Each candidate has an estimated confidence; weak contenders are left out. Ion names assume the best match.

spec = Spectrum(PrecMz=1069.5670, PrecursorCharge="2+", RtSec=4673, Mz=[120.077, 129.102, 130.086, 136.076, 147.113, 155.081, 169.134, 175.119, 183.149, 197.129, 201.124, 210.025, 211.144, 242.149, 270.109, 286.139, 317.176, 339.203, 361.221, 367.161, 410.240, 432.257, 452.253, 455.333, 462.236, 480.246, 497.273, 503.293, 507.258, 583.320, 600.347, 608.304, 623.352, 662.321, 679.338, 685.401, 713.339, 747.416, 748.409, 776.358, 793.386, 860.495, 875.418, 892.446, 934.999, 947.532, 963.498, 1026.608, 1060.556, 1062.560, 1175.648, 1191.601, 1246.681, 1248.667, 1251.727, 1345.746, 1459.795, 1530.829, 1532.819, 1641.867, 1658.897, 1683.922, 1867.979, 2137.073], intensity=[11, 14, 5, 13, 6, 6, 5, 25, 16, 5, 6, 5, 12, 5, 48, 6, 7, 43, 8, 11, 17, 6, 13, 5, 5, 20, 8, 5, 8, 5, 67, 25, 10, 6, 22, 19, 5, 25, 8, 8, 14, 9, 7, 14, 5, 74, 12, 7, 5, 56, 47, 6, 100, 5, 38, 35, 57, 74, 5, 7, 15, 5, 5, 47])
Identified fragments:
155.08 b2
175.12 y1
183.15 internal PL-CO
201.12 internal SL
211.14 internal PL
242.15 internal LQ
270.11 b3
339.20 internal PLQ
361.22 y3
367.16 b4
410.24 internal PLQA
432.26 y4
452.25 a5
462.24 b5-H2O
480.25 b5
503.29 y5
583.32 y6-NH3
600.35 y6
608.30 b6
623.35 internal PLQANV
662.32 b7-NH3
679.34 b7
747.42 y7
776.36 b8-NH3
793.39 b8
860.50 y8
875.42 b9-NH3
892.45 b9
947.53 y9
963.50 b10
1060.56 parent-H2O^2+
1062.56 y10
1175.65 y11
1191.60 b12
1246.68 y12
1345.75 y13
1459.80 y14
1530.83 y15
1641.87 y16-NH3
1658.90 y16
Likeliest peptide: PGDPLQANVAIDSLFPAASVR, probability 99%
Modified residues: none | Explained intensity: 80% | Bonds covered: 18 of 20 | Protein: IPTL-CTERM protein sorting domain-containing protein (MELA_00855, A0A564ZIL9) | Location: 87-107

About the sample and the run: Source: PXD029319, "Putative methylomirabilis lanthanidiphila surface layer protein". The sample was prepared from Candidatus Methylomirabilis lanthanidiphila. Recorded for this sample: material: enriched S-layer patches from bioreactor enrichment culture; medium: nitrite mineral medium with methane; extract: S-layer enrichment (SDS boiling, ultracentrifugation). Enzyme used for proteolysis: trypsin. MS used: Q Exactive.